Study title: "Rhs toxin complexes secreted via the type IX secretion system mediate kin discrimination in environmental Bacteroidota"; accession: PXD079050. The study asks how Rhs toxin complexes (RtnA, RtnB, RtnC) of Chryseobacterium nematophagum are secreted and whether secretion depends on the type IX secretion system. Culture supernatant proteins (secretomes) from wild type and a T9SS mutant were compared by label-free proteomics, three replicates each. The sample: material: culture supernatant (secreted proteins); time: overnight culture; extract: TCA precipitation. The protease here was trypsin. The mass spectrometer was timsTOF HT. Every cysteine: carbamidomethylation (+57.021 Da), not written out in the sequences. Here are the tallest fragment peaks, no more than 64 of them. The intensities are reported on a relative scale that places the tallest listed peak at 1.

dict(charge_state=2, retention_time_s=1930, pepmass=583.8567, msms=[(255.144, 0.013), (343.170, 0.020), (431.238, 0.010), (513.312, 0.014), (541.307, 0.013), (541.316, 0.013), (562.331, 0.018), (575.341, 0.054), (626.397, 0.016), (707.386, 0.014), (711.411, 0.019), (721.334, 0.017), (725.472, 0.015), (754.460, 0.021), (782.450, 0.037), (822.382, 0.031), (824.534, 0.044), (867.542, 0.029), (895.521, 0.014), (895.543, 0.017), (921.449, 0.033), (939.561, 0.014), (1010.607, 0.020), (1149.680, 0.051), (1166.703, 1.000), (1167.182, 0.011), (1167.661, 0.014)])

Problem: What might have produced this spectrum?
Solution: RADVVIGALPR
ID confidence: very strong, 99%

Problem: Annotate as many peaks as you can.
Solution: 255.14: y2-NH3, 343.17: b3, 513.31: y5, 541.31: b5, 575.34: precursor-NH3++, 626.40: y6, 711.41: b7, 725.47: y7, 754.46: a8, 782.45: b8, 824.53: y8, 867.54: a9, 895.54: b9, 939.56: y9, 1010.61: y10, 1166.70: precursor

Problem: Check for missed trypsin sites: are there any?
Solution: Missed after R1; count 1.

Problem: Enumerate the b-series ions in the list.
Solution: b3, b5, b7, b8 and b9.